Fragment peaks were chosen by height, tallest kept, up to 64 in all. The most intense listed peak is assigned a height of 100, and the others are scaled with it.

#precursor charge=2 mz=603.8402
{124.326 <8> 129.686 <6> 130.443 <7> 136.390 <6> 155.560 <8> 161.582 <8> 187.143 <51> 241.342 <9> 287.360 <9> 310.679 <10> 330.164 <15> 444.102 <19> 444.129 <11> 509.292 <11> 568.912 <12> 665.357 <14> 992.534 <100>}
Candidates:
1. TIDVLLYVDR (confidence 0.90)
Elemental formula: C55H91N13O17
Intensity explained: 60%
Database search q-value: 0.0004
Precursor neutral mass: 1205.666 Da
Order taken from the database: T1-I2, V4-L5, L6-R10
Ion assignments:
  187.14 a(2)
  330.16 b(3)
  665.36 y(5)
  992.53 y(8)

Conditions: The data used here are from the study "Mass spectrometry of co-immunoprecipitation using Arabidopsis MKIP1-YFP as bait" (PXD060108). The sample was obtained from Arabidopsis thaliana. The sample: strain: Col-0; extract: anti-YFP co-immunoprecipitate. Proteolysis was carried out with trypsin. Spectrometer: Q Exactive. Fragment peaks have been charge-reduced to 1+ wherever their charge could be determined.